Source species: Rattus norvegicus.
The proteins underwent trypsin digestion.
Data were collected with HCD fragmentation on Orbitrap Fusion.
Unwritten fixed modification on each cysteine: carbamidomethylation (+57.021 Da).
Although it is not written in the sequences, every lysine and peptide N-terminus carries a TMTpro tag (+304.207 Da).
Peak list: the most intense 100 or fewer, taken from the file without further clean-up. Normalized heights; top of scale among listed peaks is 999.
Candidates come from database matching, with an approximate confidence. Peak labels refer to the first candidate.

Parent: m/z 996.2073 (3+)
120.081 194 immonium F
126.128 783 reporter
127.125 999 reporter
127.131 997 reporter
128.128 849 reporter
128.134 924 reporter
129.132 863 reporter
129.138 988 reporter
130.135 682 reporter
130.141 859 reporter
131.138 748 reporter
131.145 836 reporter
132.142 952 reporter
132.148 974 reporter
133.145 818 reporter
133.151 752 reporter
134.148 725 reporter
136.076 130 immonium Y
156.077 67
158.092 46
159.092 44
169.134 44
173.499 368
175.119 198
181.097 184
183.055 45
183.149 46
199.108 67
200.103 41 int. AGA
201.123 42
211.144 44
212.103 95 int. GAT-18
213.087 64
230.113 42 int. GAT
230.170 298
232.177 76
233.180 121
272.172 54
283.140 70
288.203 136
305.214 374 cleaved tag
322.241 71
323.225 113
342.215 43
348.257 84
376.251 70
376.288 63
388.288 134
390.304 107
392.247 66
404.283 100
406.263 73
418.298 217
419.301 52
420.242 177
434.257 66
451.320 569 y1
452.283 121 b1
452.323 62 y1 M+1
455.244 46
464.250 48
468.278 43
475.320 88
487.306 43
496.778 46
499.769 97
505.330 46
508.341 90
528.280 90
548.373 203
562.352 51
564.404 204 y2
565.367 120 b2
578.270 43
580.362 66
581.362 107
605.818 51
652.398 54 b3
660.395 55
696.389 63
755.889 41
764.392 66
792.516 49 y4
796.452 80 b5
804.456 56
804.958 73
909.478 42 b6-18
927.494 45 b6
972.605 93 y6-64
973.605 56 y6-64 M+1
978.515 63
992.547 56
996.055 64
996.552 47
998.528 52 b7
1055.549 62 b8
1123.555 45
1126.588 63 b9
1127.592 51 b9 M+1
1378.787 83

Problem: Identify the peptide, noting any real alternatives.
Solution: FISGSMAGATAQTFIYPM(+15.99)EVLK
Est. probability: 90%
Other candidates: n/a

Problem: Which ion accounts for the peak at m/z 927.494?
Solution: The peak at m/z 927.494 belongs to b6, i.e. the first 6 residues (FISGSM), charge 1+.

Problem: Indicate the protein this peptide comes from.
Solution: Mitochondrial adenyl nucleotide antiporter SLC25A24 (Slc25a24, B1WC67), residues 290 to 311.

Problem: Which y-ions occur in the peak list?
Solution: y1, y2 and y4.